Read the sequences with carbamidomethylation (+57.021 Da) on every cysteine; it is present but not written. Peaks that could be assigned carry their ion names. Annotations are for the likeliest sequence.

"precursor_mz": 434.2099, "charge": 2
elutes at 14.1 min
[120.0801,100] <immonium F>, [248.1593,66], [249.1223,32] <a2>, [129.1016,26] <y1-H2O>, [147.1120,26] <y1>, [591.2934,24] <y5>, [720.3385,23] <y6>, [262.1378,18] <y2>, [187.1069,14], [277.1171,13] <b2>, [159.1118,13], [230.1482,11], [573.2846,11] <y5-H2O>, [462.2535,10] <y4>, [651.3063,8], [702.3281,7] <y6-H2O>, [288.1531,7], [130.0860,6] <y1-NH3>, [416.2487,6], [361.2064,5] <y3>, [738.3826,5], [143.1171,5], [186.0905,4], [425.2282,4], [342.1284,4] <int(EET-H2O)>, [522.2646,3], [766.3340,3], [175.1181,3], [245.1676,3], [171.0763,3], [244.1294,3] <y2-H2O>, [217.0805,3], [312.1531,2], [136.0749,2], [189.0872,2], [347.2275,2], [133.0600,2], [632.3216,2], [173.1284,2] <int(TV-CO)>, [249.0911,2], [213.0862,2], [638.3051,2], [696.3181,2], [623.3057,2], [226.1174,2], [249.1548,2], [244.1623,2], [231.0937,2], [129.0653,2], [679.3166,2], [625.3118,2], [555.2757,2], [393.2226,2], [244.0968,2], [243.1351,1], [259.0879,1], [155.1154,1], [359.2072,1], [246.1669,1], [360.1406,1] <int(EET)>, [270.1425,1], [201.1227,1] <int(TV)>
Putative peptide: FEETVDK
Probability correct: 99%
Chemical formula: C38H58N8O15 | Mass error: +3.6 ppm | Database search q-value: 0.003 | Source protein: Spindle apparatus protein lin-5 (lin-5, P45970) | Protein positions: 426-432 | Organism: Caenorhabditis elegans | Measured neutral mass: 866.405 Da

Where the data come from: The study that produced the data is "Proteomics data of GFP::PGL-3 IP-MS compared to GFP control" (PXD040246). Organism of origin: Caenorhabditis elegans. Recorded for this sample: material: embryos; treatment: heat stress (26 °C); extract: GFP-Trap immunoprecipitation. Cleavage enzyme: trypsin. Data were collected with HCD fragmentation on Orbitrap Exploris 480.